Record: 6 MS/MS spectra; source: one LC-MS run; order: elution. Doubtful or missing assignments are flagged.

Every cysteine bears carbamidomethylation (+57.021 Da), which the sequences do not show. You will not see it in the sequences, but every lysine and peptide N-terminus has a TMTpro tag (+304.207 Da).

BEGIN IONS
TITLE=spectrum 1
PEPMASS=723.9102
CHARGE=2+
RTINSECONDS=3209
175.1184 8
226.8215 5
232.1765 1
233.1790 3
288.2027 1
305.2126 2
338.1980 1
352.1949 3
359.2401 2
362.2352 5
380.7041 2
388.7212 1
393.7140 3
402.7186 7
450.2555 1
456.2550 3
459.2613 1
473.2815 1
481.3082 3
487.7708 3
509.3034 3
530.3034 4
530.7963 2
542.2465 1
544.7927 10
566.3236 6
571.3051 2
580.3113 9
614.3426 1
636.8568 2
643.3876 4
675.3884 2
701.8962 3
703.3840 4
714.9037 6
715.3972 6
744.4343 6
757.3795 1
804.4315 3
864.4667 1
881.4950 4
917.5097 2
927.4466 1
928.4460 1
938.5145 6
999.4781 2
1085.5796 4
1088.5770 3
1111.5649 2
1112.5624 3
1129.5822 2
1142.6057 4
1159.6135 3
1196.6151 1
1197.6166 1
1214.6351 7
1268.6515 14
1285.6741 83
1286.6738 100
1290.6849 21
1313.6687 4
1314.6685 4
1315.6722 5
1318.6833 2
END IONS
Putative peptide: GFGHTLGNALR - firm, 99%
Annotation: 175.1184: y1, 288.2027: y2, 305.2126: tag ion, 352.1949: int. HTL, 359.2401: y3, 362.2352: b1, 393.7140: b5-H2O++, 402.7186: b5++, 450.2555: b6-H2O++, 456.2550: y4-NH3, 459.2613: b6++, 473.2815: y4, 481.3082: a2, 487.7708: b7++, 509.3034: b2, 530.3034: y5, 544.7927: b8++, 566.3236: b3, 571.3051: b9-H2O++, 580.3113: b9++, 636.8568: b10++, 643.3876: y6, 675.3884: a4, 703.3840: b4, 714.9037: precursor-H2O++, 715.3972: precursor-NH3++, 744.4343: y7, 804.4315: b5, 864.4667: y8-NH3, 881.4950: y8, 917.5097: b6, 938.5145: y9, 1085.5796: y10, 1088.5770: b8, 1159.6135: b9

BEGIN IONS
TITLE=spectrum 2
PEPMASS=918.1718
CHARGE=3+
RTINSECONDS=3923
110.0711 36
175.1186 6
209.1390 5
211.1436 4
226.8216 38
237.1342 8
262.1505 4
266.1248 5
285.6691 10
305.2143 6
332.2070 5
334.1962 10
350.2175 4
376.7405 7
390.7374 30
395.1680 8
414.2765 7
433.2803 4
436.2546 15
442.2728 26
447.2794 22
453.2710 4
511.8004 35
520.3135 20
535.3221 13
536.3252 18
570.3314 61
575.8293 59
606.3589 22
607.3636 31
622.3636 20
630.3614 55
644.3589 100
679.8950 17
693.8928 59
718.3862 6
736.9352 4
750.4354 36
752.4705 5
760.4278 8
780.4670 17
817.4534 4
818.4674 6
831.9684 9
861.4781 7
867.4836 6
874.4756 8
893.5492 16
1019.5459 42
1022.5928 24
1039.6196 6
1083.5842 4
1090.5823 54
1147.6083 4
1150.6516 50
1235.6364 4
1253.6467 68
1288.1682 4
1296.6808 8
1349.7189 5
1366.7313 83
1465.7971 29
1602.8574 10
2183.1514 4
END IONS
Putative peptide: HQPLLEQHVLYATGTTGNLISR - firm, 99%
Annotation: 110.0711: Imm-H, 175.1186: y1, 209.1390: int. HV-CO, 211.1436: int. PL, 237.1342: int. HV, 262.1505: y2, 266.1248: int. QH, 285.6691: b2++, 305.2143: tag ion, 334.1962: b3++, 350.2175: int. HVL, 390.7374: b4++, 395.1680: int. EQH, 414.2765: a1, 442.2728: b1, 447.2794: b5++, 453.2710: int. PLLE, 511.8004: b6++, 570.3314: b2, 575.8293: b7++, 644.3589: b8++, 693.8928: b9++, 718.3862: int. PLLEQH, 750.4354: b10++, 752.4705: a4, 760.4278: y7, 780.4670: b4, 831.9684: b11++, 861.4781: y8, 867.4836: b12++, 893.5492: b5, 1019.5459: y10, 1022.5928: b6, 1083.5842: y20-NH3++, 1090.5823: y11, 1147.6083: y21-NH3++, 1150.6516: b7, 1235.6364: y12-H2O, 1253.6467: y12, 1366.7313: y13, 1465.7971: y14, 1602.8574: y15

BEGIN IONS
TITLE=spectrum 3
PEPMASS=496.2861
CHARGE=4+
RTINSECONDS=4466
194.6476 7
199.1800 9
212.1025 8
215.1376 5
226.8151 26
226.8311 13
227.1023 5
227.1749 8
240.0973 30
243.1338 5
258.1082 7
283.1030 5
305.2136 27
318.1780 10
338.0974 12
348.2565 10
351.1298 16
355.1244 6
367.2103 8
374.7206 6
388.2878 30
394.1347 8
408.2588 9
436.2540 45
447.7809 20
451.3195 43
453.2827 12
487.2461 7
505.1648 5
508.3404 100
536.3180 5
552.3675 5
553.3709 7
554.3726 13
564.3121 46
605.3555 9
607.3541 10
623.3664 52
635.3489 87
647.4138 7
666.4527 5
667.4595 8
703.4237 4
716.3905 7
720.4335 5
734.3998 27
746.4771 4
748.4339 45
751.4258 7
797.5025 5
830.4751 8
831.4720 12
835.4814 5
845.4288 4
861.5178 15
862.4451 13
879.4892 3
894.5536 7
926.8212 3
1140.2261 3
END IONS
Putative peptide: MQALLLEQQDGK - fair, 75%; else MQALILEQQDGK - speculative, 20%
These differ only by I and L, which have the same mass.
Annotation (first sequence): 199.1800: int. LL-CO, 215.1376: int. LE-CO, 227.1749: int. LL, 240.0973: int. EQ-H2O, 243.1338: int. LE, 258.1082: int. EQ, 305.2136: tag ion, 367.2103: y4-H2O++, 408.2588: a1, 436.2540: b1, 451.3195: y1, 508.3404: y2, 536.3180: a2, 564.3121: b2, 605.3555: y3-H2O, 607.3541: a3, 623.3664: y3, 635.3489: b3, 720.4335: a4, 734.3998: y4-NH3, 748.4339: b4, 751.4258: y4, 861.5178: b5, 879.4892: y5

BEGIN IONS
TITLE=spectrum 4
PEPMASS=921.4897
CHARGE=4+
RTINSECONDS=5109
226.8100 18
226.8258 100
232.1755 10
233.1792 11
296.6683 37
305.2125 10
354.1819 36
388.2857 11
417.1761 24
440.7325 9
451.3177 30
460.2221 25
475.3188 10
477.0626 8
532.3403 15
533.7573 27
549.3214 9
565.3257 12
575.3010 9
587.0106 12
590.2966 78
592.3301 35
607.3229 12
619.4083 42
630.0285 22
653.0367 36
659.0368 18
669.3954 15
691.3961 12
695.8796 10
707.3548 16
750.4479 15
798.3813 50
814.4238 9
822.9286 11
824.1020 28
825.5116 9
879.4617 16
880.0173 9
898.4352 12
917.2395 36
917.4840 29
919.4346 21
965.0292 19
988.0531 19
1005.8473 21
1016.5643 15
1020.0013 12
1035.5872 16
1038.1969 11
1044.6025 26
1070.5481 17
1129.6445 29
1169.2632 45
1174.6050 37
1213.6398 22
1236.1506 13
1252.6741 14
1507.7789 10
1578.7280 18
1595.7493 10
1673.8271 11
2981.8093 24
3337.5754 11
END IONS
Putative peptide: GLGHTGGTLDKLESIPGFDIFPDDNRFR - firm, 99%
Annotation: 296.6683: y4++, 305.2125: tag ion, 354.1819: y5++, 417.1761: int. PGFD, 460.2221: y7++, 475.3188: b2, 532.3403: b3, 533.7573: y8++, 549.3214: b11+++, 575.3010: y4-NH3, 587.0106: b12+++, 590.2966: y9++, 592.3301: y4, 607.3229: b10++, 630.0285: b13+++, 659.0368: b14+++, 669.3954: b4, 707.3548: y5, 798.3813: y13++, 824.1020: y18+++, 880.0173: b12++, 898.4352: y15++, 917.2395: precursor-NH3++++, 917.4840: precursor-NH3++++ isotope, 919.4346: y7, 988.0531: b14++, 1035.5872: b15-H2O++, 1044.6025: b15++, 1213.6398: b10, 1252.6741: b19++, 1507.7789: y24++, 1578.7280: y13-NH3, 1595.7493: y13
Likely also present: AGLNEINLPELQAGSSIMPAK, charge 3, m/z 921.18; its peaks: 451.3177: y1, 619.4083: y3, 750.4479: y4, 1016.5643: b7, 1129.6445: b8

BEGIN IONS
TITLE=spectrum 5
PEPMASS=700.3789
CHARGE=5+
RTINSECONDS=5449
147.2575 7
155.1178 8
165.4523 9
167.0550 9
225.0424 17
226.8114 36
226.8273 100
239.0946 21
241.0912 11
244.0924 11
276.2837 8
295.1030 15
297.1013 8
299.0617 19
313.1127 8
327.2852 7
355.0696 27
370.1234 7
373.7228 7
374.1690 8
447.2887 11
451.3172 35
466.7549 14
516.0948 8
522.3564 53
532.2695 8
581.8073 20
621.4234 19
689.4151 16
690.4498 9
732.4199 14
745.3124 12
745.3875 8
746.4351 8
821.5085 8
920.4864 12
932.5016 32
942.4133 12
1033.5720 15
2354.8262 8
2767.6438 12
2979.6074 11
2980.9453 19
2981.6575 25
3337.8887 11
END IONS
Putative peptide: AALEGADMVFIAAGMGGGTGTGAAPVVAEVAK - good, 90%
Annotation: 244.0924: int. GAD, 447.2887: b2, 451.3172: y1, 522.3564: y2, 621.4234: y3, 689.4151: b4, 746.4351: b5, 821.5085: y5, 932.5016: b7

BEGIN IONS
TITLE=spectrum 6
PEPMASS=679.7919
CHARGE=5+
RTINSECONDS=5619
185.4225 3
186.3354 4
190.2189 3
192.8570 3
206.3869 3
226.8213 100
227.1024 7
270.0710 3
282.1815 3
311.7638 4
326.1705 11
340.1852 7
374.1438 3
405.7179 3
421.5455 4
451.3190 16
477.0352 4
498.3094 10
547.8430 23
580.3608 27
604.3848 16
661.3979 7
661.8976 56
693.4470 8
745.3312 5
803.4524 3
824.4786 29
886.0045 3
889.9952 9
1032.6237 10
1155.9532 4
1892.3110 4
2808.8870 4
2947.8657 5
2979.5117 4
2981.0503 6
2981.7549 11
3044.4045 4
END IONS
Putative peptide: SKGNVIDPLDMVDGISLPELLEK - good, 90%
Annotation: 227.1024: int. PE, 326.1705: int. IDP, 340.1852: int. LPE, 451.3190: y1, 498.3094: b4++, 547.8430: b5++, 580.3608: y2, 604.3848: b6++, 661.8976: b7++, 693.4470: y3, 824.4786: b10++, 889.9952: b11++, 1032.6237: y6

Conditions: Proteolysis was carried out with trypsin. Note that the instrument was Orbitrap Fusion Lumos.